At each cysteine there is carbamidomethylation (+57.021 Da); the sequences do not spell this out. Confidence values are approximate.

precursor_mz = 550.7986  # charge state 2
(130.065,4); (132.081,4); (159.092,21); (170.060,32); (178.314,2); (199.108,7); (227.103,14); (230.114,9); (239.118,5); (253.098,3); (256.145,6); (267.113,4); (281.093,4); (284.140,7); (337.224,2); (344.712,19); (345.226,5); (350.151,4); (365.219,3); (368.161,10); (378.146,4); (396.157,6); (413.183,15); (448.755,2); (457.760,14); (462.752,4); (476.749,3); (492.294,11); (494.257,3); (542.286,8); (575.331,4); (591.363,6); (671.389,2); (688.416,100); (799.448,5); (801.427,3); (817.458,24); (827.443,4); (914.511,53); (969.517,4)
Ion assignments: 345.226 (y3 +GRL), 492.294 (y4 +F), 591.363 (y5 +V), 688.416 (y6 +P), 344.712 (y6(2+)), 817.458 (y7 +E), 914.511 (y8 +P), 457.760 (y8(2+)), 284.140 (b2 +WP), 413.183 (b3 +E), 671.389 (y6-NH3), 799.448 (y7-H2O), 448.755 (y8-H2O(2+)), 256.145 (a2), 542.286 (precursor-NH3(2+)), 199.108 (internal PE-CO), 227.103 (internal PE), 159.092 (Imm-W)
Candidate: WPEPVFGRL 99%
PTMs: none
Formula: C54H77N13O12
Mass error: +1.1 ppm
Explained intensity: 72%
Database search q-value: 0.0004
Source protein: Mannan-binding lectin serine protease 2 (MASP2, O00187)
Position in protein: 22-30
Measured neutral mass: 1099.583 Da
Peptide ends: one end was not made by the enzyme
Order not shown by the fragments: G7-L9

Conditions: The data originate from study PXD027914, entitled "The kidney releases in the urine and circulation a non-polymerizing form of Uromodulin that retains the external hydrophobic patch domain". Sample source (organism): Homo sapiens. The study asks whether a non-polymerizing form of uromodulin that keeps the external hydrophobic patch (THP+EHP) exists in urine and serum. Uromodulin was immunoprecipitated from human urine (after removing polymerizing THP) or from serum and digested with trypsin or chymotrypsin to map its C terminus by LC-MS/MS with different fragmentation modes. Experimental condition: method: Orbitrap Fusion Lumos, chymotrypsin digest, EThcD. enzyme=chymotrypsin. These are HCD spectra.